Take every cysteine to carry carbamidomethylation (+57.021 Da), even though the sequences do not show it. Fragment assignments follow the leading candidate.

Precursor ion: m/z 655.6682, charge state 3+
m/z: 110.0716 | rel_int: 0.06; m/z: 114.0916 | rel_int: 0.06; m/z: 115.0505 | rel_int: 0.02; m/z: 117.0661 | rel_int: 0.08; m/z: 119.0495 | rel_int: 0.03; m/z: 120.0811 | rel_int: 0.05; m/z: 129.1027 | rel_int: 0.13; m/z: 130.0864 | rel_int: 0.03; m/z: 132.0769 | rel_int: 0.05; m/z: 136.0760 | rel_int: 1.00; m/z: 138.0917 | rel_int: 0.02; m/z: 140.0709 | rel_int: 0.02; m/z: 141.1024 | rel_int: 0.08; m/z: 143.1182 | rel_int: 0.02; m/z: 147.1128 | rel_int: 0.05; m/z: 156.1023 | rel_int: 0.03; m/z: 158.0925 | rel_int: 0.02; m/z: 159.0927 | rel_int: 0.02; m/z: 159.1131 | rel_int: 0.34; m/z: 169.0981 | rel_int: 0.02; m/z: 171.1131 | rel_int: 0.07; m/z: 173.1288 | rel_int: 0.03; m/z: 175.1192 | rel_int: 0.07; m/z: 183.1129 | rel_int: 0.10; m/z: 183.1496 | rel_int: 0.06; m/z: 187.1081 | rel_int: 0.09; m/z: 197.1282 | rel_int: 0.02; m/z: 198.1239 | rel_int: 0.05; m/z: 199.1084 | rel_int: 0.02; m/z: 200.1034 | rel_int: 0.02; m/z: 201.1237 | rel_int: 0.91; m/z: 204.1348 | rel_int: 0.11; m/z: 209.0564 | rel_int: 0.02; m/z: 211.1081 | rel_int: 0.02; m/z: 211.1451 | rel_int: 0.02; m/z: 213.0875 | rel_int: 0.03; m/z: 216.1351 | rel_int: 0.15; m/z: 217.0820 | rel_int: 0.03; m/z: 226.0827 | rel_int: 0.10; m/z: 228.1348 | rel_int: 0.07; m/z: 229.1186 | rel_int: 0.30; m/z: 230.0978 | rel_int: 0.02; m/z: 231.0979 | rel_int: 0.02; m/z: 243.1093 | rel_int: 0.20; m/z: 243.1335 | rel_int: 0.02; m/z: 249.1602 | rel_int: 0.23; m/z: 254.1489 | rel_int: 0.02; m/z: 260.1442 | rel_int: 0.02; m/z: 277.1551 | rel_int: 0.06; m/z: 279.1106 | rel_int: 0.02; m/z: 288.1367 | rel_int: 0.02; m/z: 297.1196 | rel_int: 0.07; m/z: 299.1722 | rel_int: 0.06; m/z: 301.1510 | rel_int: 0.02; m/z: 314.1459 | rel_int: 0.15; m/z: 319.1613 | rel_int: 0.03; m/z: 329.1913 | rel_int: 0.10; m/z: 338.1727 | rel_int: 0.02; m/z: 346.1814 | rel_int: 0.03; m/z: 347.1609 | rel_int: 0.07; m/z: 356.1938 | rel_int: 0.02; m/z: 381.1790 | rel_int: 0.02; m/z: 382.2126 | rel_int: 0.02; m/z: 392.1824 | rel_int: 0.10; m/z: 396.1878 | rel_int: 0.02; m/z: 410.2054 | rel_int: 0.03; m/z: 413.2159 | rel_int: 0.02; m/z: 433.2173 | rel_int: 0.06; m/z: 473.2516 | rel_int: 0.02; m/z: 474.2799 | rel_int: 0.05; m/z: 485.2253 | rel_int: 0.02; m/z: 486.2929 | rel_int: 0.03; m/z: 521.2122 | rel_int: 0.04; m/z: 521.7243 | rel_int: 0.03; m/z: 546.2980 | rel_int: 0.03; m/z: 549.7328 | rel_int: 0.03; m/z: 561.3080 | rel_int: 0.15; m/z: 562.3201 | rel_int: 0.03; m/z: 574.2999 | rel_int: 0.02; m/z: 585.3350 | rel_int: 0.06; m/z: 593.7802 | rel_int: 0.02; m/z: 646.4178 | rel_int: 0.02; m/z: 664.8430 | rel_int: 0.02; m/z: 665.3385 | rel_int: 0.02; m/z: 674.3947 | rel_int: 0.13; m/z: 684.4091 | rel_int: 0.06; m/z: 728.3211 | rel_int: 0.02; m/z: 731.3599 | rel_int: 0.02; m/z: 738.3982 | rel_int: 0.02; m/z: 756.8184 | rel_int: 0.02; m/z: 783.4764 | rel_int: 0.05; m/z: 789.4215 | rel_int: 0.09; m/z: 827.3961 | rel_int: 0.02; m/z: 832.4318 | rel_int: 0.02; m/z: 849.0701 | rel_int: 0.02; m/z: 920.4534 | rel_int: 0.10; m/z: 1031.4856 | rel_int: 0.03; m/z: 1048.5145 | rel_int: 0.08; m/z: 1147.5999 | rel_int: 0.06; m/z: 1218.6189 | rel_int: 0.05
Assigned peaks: 129.10 -> y1-18; 130.09 -> y1-17; 136.08 -> immonium Y; 143.12 -> internal AV-28; 147.11 -> y1; 171.11 -> internal AV; 200.10 -> internal QA; 201.12 -> a2; 211.11 -> b2-18; 228.13 -> internal IN; 229.12 -> b2; 243.11 -> internal NQ; 249.16 -> internal LY-28; 277.16 -> internal LY; 299.17 -> internal QAV; 314.15 -> internal NQA; 329.19 -> y6-17(2+); 356.19 -> internal INQ; 392.18 -> b3; 413.22 -> internal NQAV; 474.28 -> y4; 561.31 -> y5; 574.30 -> y10(2+); 664.84 -> y12-18(2+); 665.34 -> y12-17(2+); 674.39 -> y6; 789.42 -> y7; 920.45 -> y8; 1031.49 -> y9-17; 1048.51 -> y9; 1147.60 -> y10; 1218.62 -> y11
Match: DLYINQAVQMDISGNRK - 0.99
Modifications: none
Theoretical neutral mass: 1963.9786 Da
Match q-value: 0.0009
Observed mass: 1963.983 Da
Order not fixed by the main ion series: D1-L2, I4-Q6, G14-R16

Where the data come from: Sample species: Arabidopsis thaliana. The study examines how abscisic acid signalling regulates mRNA translation efficiency in Arabidopsis through the RNA-binding proteins GRP7 and GRP8. In this proteomics part, FLAG-tagged ribosomal protein eL18 was immunoprecipitated from transgenic seedlings to identify ribosome-associated proteins, with wild-type Col-0 seedlings as the negative control. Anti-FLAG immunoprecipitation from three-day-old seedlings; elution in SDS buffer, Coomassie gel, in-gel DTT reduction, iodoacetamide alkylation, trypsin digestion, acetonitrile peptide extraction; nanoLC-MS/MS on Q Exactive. Experimental condition: material: seedlings, 3 days old; strain: Col-0; genotype: pACTIN2::FLAG-eL18y transgenic; extract: anti-FLAG immunoprecipitate; method: in-gel digest, nanoLC-MS/MS Q Exactive. Proteins were subjected to digestion with trypsin. Precursors were fragmented using HCD.